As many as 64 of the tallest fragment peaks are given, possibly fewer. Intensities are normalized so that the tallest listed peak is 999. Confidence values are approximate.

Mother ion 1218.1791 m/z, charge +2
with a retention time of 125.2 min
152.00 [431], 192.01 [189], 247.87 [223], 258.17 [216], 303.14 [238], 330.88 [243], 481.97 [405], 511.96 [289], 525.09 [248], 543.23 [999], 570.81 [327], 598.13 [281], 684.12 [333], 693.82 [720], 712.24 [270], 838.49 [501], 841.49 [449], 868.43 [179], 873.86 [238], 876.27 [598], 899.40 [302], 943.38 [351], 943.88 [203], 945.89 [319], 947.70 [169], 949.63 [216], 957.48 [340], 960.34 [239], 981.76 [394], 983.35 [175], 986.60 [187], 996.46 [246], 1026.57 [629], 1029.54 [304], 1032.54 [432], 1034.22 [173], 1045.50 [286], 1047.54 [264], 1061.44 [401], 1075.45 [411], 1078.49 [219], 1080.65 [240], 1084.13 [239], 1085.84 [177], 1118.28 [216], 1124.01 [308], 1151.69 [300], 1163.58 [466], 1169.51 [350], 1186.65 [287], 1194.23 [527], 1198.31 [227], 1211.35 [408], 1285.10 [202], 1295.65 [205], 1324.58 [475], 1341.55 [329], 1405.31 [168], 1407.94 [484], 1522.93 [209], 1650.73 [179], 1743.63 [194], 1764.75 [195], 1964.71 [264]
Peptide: ALSAKDAQELLAIQAAAVQPVAEK (99%)
PTMs: none; Theoretical neutral mass: 2434.3431 Da; Mass error: +0.2 ppm; Bonds covered: 11 of 23; Source protein: Phasin (phaP1, Q0KBV4); Residues: 55-78; Residues whose order the peaks leave open: A1-A4, D6-Q8, E9-L11, A17-V18, P20-A22, E23-K24
Assignments:
152.00 [431] (unassigned), 192.01 [189] (unassigned), 247.87 [223] (unassigned), 258.17 [216] (y2-H2O), 303.14 [238] (unassigned), 330.88 [243] (unassigned), 481.97 [405] (unassigned), 511.96 [289] (unassigned), 525.09 [248] (y5-H2O), 543.23 [999] (y5), 570.81 [327] (unassigned), 598.13 [281] (unassigned), 684.12 [333] (unassigned), 693.82 [720] (unassigned), 712.24 [270] (unassigned), 838.49 [501] (unassigned), 841.49 [449] (y8), 868.43 [179] (unassigned), 873.86 [238] (unassigned), 876.27 [598] (unassigned), 899.40 [302] (unassigned), 943.38 [351] (unassigned), 943.88 [203] (unassigned), 945.89 [319] (unassigned), 947.70 [169] (unassigned), 949.63 [216] (unassigned), 957.48 [340] (unassigned), 960.34 [239] (unassigned), 981.76 [394] (unassigned), 983.35 [175] (y10), 986.60 [187] (unassigned), 996.46 [246] (unassigned), 1026.57 [629] (unassigned), 1029.54 [304] (unassigned), 1032.54 [432] (unassigned), 1034.22 [173] (unassigned), 1045.50 [286] (unassigned), 1047.54 [264] (y20²⁺), 1061.44 [401] (unassigned), 1075.45 [411] (unassigned), 1078.49 [219] (unassigned), 1080.65 [240] (b22²⁺), 1084.13 [239] (unassigned), 1085.84 [177] (unassigned), 1118.28 [216] (unassigned), 1124.01 [308] (unassigned), 1151.69 [300] (unassigned), 1163.58 [466] (unassigned), 1169.51 [350] (unassigned), 1186.65 [287] (unassigned), 1194.23 [527] (unassigned), 1198.31 [227] (unassigned), 1211.35 [408] (b12), 1285.10 [202] (unassigned), 1295.65 [205] (y13), 1324.58 [475] (b13), 1341.55 [329] (unassigned), 1405.31 [168] (unassigned), 1407.94 [484] (unassigned), 1522.93 [209] (unassigned), 1650.73 [179] (y16), 1743.63 [194] (unassigned), 1764.75 [195] (b18), 1964.71 [264] (y19)

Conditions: The sample comes from Cupriavidus necator H16. Sample details: strain: H16 (ATCC 17699); material: cell pellet; medium: defined minimal medium DSM 55 modified. The enzyme used for digestion was trypsin. Source instrument: Orbitrap Fusion Lumos. Expect fragment mass errors of up to 0.5 m/z.